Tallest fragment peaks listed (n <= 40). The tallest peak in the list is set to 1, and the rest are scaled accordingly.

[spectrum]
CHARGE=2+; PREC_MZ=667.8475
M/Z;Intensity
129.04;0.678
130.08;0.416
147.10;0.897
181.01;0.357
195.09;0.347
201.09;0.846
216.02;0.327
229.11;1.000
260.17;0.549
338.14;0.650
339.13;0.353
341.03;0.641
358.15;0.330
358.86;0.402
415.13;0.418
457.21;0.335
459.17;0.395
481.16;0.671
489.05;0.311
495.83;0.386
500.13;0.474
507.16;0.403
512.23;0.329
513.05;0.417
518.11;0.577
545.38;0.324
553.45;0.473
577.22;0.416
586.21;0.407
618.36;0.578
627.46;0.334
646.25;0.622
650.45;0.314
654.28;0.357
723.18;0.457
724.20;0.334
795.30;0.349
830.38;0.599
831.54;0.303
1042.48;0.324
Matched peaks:
  147.10 y1+
  260.17 y2+
  518.11 y4+
  646.25 y5+
  830.38 y7+
  618.36 y10++
  229.11 b2+
  358.15 b3+
  129.04 y1-H2O+
  201.09 a2+
  831.54 y7+ iso1
Ranking:
#1 VEEM(ox)AIKEEIK (prob. 0.99)
Chemical formula: C57H99N13O21S; Mass error: +0.4 ppm; Matched intensity: 37%; Observed mass: 1333.680 Da; Order not shown by the fragments: A5-I6

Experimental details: Sample from Rattus norvegicus. Measurements were performed with Orbitrap Fusion Lumos as the instrument. The fragment scans are low resolution (about ±0.5 m/z).